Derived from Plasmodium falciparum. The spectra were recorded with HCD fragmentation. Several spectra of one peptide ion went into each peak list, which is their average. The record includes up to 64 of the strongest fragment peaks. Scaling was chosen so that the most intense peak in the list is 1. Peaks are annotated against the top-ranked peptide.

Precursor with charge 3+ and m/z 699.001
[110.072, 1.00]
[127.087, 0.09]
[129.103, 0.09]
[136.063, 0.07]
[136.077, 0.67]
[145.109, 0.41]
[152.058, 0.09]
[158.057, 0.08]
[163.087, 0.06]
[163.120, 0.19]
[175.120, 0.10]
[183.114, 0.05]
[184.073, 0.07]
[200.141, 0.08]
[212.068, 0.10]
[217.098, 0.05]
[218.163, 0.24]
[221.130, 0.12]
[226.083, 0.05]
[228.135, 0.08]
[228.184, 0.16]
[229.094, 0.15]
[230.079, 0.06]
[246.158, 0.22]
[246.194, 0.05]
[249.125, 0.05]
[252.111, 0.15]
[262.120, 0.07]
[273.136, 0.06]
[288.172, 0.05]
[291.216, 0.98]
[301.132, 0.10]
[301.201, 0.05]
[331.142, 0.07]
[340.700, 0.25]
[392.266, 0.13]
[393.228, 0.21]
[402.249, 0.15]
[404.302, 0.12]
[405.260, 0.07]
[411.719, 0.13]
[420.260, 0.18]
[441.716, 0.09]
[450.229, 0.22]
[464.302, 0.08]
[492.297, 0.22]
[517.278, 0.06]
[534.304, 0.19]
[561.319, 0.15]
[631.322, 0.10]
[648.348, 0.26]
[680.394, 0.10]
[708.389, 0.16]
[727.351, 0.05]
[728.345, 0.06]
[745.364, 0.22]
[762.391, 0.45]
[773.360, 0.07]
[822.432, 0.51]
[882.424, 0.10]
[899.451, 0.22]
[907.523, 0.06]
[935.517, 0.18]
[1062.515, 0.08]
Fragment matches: 291.216 is y1, 420.260 is y2, 534.304 is y3, 648.348 is y4, 762.391 is y5, 899.451 is y6, 450.229 is y6²⁺, 1062.515 is y7, 246.158 is b1, 393.228 is b2, 492.297 is b3, 402.249 is y2-H2O, 517.278 is y3-NH3, 631.322 is y4-NH3, 745.364 is y5-NH3, 882.424 is y6-NH3, 441.716 is y6-NH3²⁺, 561.319 is b4-H3PO4, 708.389 is b5-H3PO4, 822.432 is b6-H3PO4, 935.517 is b7-H3PO4, 218.163 is a1, 464.302 is a3, 200.141 is internal NL-CO, 228.135 is internal NL, 229.094 is internal NN, 252.111 is internal HN, 262.120 is internal FN, 273.136 is internal YH-CO, 301.132 is internal YH, 110.072 is H immonium, 136.077 is Y immonium, 145.109 is intact tag
Best match: (itraq4)-TFVS(ph)FNLYHNNNEK(itraq4)
Estimated confidence: 99%
Chemical formula: C86[13C]6H136N23[15N]2O29P
Share of listed intensity explained: 75%
Cleavages seen: 10 of 13
Taxon: Plasmodium falciparum